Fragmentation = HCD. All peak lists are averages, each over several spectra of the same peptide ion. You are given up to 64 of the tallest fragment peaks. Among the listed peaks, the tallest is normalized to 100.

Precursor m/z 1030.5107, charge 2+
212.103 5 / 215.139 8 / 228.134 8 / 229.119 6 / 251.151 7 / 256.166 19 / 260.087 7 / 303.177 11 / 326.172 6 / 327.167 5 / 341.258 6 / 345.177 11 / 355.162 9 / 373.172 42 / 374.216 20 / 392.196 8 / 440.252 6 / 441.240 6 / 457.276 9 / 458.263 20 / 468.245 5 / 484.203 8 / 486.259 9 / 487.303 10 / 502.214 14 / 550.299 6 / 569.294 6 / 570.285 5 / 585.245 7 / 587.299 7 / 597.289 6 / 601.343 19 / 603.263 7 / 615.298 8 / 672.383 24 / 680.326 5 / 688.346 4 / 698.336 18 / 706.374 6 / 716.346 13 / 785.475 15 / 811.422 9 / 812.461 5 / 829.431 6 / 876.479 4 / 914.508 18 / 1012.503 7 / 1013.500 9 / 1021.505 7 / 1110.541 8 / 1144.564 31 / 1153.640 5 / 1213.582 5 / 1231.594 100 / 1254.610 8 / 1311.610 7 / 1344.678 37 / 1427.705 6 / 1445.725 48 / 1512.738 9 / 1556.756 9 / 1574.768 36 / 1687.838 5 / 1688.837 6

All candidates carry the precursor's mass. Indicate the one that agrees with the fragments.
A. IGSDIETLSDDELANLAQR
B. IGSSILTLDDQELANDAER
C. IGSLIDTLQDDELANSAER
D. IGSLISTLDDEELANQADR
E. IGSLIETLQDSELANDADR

Choose A, IGSDIETLSDDELANLAQR. Ion matches (b and y): 18 for A, 4 for B, 0 for C, 4 for D and 0 for E.

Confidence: 99%
Explained peaks: internal TL at 215.139 | internal NL at 228.134 | internal DI at 229.119 | internal GSD at 260.087 | y2 at 303.177 | a4 at 345.177 | b4-H2O at 355.162 | b4 at 373.172 | y3 at 374.216 | a5 at 458.263 | b5-H2O at 468.245 | b5 at 486.259 | y4 at 487.303 | a6 at 587.299 | b6-H2O at 597.289 | y5 at 601.343 | b6 at 615.298 | y6 at 672.383 | a7 at 688.346 | b7-H2O at 698.336 | b7 at 716.346 | y7 at 785.475 | b8-H2O at 811.422 | b8 at 829.431 | y8 at 914.508 | y9-NH3 at 1012.503 | precursor-H2O++ at 1021.505 | y10 at 1144.564 | y11-H2O at 1213.582 | y11 at 1231.594 | y12 at 1344.678 | y13-H2O at 1427.705 | y13 at 1445.725 | y14 at 1574.768 | y15 at 1687.838 | y15 M+1 at 1688.837